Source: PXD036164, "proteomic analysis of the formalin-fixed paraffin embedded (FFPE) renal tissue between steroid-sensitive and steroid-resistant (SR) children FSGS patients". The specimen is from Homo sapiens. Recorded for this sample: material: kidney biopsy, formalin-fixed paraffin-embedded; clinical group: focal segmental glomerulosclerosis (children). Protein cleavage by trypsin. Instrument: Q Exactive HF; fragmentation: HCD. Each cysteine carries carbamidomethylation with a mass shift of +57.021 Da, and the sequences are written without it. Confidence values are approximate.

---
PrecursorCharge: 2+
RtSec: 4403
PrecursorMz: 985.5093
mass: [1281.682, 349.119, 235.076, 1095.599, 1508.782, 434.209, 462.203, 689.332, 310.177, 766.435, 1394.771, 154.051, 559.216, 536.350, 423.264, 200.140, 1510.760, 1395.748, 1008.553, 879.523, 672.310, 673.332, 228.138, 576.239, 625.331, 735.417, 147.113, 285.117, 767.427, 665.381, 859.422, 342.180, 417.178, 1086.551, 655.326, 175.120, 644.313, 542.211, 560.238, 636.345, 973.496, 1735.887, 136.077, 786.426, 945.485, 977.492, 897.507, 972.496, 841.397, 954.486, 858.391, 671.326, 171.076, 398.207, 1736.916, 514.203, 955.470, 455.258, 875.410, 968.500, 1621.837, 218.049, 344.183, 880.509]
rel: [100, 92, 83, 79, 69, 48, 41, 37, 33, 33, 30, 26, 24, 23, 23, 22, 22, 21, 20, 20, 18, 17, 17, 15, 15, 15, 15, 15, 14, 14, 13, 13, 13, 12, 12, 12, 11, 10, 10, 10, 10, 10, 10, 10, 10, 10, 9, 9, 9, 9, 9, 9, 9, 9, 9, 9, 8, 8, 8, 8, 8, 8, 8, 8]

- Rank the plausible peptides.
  {"SM(ox)NINLWSEITELLYK": 0.99}

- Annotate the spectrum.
  136.08 [Y immonium], 147.11 [y1], 171.08 [b2-CH4SO], 235.08 [b2], 310.18 [y2], 342.18 [internal NIN], 344.18 [internal EIT], 349.12 [b3], 398.21 [b4-CH4SO], 423.26 [y3], 434.21 [a4], 462.20 [b4], 536.35 [y4], 559.22 [b5-NH3], 576.24 [b5], 625.33 [b6-CH4SO], 665.38 [y5], 671.33 [b6-H2O], 672.31 [b6-NH3], 689.33 [b6], 766.44 [y6], 858.39 [b7-NH3], 875.41 [b7], 879.52 [y7], 1008.55 [y8], 1095.60 [y9], 1281.68 [y10], 1394.77 [y11], 1508.78 [y12]

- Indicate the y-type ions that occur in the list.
  y1, y2, y3, y4, y5, y6, y7, y8, y9, y10, y11 and y12.

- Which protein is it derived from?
  Leucine-rich PPR motif-containing protein, mitochondrial (LRPPRC, P42704), residues 551 to 566.

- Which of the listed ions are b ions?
  b2, b3, b4, b5, b6 and b7.

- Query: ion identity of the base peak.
  The ion y10 gives the peak at m/z 1281.682; it corresponds to the last 10 residues (WSEITELLYK), charge 1+.